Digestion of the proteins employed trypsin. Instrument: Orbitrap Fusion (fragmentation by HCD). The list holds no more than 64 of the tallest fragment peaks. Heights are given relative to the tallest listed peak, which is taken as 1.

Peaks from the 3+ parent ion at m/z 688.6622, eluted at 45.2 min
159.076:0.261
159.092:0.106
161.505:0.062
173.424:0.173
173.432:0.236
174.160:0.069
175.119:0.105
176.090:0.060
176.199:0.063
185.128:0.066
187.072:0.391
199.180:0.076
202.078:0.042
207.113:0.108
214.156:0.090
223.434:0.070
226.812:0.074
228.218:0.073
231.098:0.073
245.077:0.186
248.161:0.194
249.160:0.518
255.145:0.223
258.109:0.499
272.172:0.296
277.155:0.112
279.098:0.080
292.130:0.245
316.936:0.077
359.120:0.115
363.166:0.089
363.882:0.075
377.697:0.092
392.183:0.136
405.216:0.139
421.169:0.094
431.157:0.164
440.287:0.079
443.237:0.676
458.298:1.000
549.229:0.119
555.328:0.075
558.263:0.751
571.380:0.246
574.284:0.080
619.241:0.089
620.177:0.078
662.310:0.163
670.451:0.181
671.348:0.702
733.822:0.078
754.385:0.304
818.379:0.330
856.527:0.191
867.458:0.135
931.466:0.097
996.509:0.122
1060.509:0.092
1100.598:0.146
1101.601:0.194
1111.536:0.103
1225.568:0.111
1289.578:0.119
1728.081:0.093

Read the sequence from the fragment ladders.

The precursor at m/z 688.6622 with charge 3+ has a neutral mass of 2062.965 Da.

The y ladder begins at 19.018 (water plus a proton) and is read from the C-terminus:
y1 175.119: +156.101 = R
y2 272.172: +97.053 = P
y4 443.237: +171.065 = maybe G + N; order not shown
y5 558.263: +115.026 = D
y6 671.348: +113.085 = L/I
y7 818.379: +147.031 = M(+15.99)
y8 931.466: +113.087 = L/I
y9 1060.509: +129.043 = E
y11 1289.578: +229.069 = maybe D + N; order not shown
Whole peptide (MH+) minus the last y ion: 774.39 = a gap that this step does not resolve

The b series goes from the N-terminus, and its starting value is a proton (1.007):
b? 187.072: +186.065 = maybe W, or A + D, or E + G; order not shown
b? 258.109: +71.037 = A
b? 421.169: +163.060 = Y
b? 549.229: +128.060 = Q
b? 662.310: +113.081 = L/I

Between the cleavages of b 662.310 and y 1289.578, by the precursor mass: 113.09 = L/I

Together the steps give (186.065 Da)AYQLL(229.069 Da)ELM[Oxidation]LD(171.065 Da)PR, with each open stretch written as its mass. Read L as L or I.

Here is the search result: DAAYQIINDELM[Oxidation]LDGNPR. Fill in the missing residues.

The gap of 186.065 is DA, calculated 186.064.
The gap of 229.069 is ND, calculated 229.070.
The gap of 171.065 is GN, calculated 171.064.
Its calculated mass is 2062.963 Da, and the precursor gives 2062.965.

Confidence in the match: high
Assignments: 175.119 is y1 +R | 272.172 is y2 +P | 443.237 is y4 +GN | 558.263 is y5 +D | 671.348 is y6 +L | 818.379 is y7 +M[Oxidation] | 931.466 is y8 +L | 1060.509 is y9 +E | 1289.578 is y11 +ND | 187.072 is b2 +DA | 258.109 is b3 +A | 421.169 is b4 +Y | 549.229 is b5 +Q | 662.310 is b6 +I | 255.145 is y2-NH3 | 754.385 is y7-CH4SO | 996.509 is y9-CH4SO | 1111.536 is y10-CH4SO | 159.076 is a2 | 245.077 is internal DE | 292.130 is internal YQ | 359.120 is internal NDE | 363.166 is internal AYQ | 405.216 is internal YQI
Probable co-eluting peptide: LYDEWVIPLTK, 2+, precursor 688.88. Ions: 248.161 is y2 | 277.155 is b2 | 392.183 is b3 | 458.298 is y4 | 571.380 is y5 | 670.451 is y6 | 856.527 is y7 | 1100.598 is y9